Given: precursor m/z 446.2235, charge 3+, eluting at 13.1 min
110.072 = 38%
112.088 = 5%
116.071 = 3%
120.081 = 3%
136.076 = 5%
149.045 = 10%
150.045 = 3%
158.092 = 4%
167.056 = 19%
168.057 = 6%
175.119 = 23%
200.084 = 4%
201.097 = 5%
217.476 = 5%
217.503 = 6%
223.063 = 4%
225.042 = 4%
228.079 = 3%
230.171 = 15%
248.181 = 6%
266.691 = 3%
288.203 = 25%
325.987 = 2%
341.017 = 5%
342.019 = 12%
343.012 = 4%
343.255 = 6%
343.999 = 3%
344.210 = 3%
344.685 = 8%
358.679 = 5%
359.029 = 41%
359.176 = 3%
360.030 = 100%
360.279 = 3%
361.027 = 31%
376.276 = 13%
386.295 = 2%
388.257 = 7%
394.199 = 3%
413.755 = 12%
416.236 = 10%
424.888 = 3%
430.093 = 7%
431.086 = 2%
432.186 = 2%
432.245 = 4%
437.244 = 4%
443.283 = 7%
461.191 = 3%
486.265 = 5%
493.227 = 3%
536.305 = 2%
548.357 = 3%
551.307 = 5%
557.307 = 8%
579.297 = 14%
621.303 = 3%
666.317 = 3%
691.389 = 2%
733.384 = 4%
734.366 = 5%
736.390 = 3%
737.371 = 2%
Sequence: [TMT6plex]-GEYHAM[Oxidation]DIR
Chance of being right: 99%
Also possible: none
Modified residues: a TMT 6/10/11-plex tag on the N-terminus and oxidation on M6 | Elemental formula: C54[13C]4H90N15[15N]O18S | Intensity explained: 30% | Backbone bonds with an ion: 6 of 8 | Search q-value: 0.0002
Explained peaks:
immonium H: 110.072
immonium R-17: 112.088
immonium Y: 136.076
y1-17: 158.092
y1: 175.119
cleaved tag: 230.171
y2: 288.203
b4^2+: 358.679
b5^2+: 394.199
b2: 416.236
parent-64^3+: 424.888
y4-64: 486.265
a3: 551.307
y5-64: 557.307
b3: 579.297
y5: 621.303

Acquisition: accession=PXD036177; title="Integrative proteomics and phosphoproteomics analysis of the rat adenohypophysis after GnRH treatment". Organism of origin: Rattus norvegicus. Conditions of this sample: material: adenohypophysis; multiplexed conditions: negative control and GnRH (gonadorelin) treated. Protease: trypsin. Setup: Q Exactive HF, HCD.